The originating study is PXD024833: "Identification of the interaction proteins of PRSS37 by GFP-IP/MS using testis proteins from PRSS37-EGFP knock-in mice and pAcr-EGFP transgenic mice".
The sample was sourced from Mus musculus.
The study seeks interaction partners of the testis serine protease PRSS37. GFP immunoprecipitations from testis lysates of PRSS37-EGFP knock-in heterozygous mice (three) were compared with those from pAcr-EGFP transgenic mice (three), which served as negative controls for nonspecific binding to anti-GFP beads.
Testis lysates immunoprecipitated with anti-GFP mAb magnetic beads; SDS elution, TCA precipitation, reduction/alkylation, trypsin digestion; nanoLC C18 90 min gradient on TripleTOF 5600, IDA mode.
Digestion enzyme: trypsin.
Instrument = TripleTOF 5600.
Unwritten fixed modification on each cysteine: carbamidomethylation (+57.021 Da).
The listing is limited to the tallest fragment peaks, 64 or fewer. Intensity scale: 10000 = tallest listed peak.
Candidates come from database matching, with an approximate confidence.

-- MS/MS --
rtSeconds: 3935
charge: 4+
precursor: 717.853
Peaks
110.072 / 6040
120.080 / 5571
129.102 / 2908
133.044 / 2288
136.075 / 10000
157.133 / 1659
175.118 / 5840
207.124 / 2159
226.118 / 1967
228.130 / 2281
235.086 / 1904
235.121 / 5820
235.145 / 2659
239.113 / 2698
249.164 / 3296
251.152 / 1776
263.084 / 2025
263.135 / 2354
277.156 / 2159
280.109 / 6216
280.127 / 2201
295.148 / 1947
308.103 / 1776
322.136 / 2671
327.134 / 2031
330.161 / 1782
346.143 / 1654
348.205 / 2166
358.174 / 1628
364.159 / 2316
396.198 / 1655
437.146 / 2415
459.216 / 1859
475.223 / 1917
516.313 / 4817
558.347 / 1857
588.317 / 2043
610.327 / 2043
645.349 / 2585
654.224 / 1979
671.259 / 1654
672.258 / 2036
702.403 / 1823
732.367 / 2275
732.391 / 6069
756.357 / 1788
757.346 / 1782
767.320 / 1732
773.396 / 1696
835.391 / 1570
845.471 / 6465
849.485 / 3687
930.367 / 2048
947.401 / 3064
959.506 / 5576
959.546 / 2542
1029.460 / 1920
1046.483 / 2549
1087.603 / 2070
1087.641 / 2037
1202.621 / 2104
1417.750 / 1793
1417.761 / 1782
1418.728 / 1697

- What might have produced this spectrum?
  CFEPHLYVYIESQDKNLSELIDR 99%

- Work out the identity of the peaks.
  136.08 = immonium Y, 845.47 = y7, 280.11 = a2, 732.39 = y6, 110.07 = immonium H, 175.12 = y1, 959.51 = y8, 120.08 = immonium F, 516.31 = y4, 947.40 = b7, 235.15 = int(YV-CO), 645.35 = y5, 1046.48 = b8, 437.15 = b3, 263.14 = int(YV), 364.16 = int(EPH), 133.04 = a1, 228.13 = int(NL), 1202.62 = y10, 1087.60 = y9, 610.33 = int(PHLYV), 327.13 = b5-H2O^2, 459.22 = int(SQDK), 1417.75 = y12, 330.16 = int(IES), 308.10 = b2, 773.40 = int(PHLYVY), 671.26 = b5